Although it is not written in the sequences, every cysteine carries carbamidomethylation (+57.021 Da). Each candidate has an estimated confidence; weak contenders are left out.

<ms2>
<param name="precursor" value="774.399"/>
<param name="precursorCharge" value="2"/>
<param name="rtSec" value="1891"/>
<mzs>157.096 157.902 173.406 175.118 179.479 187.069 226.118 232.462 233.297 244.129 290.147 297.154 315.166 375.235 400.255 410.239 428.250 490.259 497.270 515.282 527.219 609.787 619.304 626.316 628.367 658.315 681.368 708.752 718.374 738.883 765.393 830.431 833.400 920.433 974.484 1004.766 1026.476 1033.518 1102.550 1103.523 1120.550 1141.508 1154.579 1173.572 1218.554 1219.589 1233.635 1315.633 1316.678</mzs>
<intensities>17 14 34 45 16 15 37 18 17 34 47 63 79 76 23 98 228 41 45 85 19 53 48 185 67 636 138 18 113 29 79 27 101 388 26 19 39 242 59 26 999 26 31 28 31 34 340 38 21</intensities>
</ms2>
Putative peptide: ADKISLSDVEDSIR
ID confidence: very high
PTMs: none
Formula: C64H110N18O26
Explained intensity: 71%
Bond coverage: 12 of 13
Source protein: Uncharacterized protein (FEAC_02330, A0A0D8FXJ5)
Organism: Ferrimicrobium acidiphilum
Order not shown by the fragments: S12-I13
Fragment assignments:
175.118 → y1
375.235 → y3
490.259 → y4
619.304 → y5
718.374 → y6
833.400 → y7
920.433 → y8
1033.518 → y9
1120.550 → y10
1233.635 → y11
681.368 → y12(2+)
738.883 → y13(2+)
187.069 → b2
315.166 → b3
428.250 → b4
515.282 → b5
628.367 → b6
830.431 → b8
1173.572 → b11
1103.523 → y10-NH3
297.154 → b3-H2O
410.239 → b4-H2O
497.270 → b5-H2O
400.255 → a4
765.393 → p-H2O(2+)
244.129 → int(DK)

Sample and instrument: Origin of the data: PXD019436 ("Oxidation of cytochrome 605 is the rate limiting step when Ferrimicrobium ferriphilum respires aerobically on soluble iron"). The biological material was derived from Ferrimicrobium acidiphilum DSM 19497. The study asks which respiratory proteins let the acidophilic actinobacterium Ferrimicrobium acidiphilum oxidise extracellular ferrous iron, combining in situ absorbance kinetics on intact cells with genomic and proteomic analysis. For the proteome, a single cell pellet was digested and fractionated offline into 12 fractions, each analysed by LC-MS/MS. Experimental condition: strain: DSM 19497; material: cells. Proteolytic enzyme: trypsin. Fragment spectra were generated by HCD and measured on Orbitrap Fusion.